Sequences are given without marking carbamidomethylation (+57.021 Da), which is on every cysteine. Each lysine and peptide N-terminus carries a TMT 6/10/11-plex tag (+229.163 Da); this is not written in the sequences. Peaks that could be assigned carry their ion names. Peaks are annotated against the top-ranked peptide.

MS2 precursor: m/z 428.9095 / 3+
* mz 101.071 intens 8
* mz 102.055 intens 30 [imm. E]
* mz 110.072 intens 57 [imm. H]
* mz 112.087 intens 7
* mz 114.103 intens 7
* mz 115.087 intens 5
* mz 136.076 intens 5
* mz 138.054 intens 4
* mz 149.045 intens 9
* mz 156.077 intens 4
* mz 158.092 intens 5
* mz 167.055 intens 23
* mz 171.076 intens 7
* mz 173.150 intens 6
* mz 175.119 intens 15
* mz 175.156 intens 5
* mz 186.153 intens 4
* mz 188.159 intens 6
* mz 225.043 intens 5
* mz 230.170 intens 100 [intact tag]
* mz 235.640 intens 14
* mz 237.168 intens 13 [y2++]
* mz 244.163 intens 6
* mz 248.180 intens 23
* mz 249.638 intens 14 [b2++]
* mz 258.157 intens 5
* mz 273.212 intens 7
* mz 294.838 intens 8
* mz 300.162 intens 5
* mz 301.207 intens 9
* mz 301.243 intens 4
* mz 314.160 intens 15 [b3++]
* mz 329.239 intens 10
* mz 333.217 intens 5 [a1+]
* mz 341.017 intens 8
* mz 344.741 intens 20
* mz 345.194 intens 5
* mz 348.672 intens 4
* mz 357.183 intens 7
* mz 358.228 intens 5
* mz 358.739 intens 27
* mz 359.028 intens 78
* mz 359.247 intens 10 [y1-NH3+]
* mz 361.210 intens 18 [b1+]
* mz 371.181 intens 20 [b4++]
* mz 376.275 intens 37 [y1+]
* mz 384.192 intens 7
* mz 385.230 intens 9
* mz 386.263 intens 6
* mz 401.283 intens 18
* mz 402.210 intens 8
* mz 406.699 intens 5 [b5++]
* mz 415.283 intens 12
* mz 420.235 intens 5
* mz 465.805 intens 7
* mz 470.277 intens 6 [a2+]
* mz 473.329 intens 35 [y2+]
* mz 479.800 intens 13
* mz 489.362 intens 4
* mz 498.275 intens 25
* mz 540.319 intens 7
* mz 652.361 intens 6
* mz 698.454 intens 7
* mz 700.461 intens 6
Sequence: MHENAPK - firm
Modified residues: only the fixed ones
Formula: C50[13C]8H95N13[15N]2O15S
Precursor mass error: +0.4 ppm
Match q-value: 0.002
Protein match: Protein S100-A9 (LOC100061663, A0A3Q2H830)
Organism: Equus caballus
Measured neutral mass: 1283.707 Da
Order not fixed by the main ion series: none

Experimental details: The sample under study is from Equus caballus. Experimental condition: material: saliva; mixed conditions: acute abdominal disease and healthy horses with pooled internal standard. Cleaved with trypsin. The data come from Q Exactive Plus.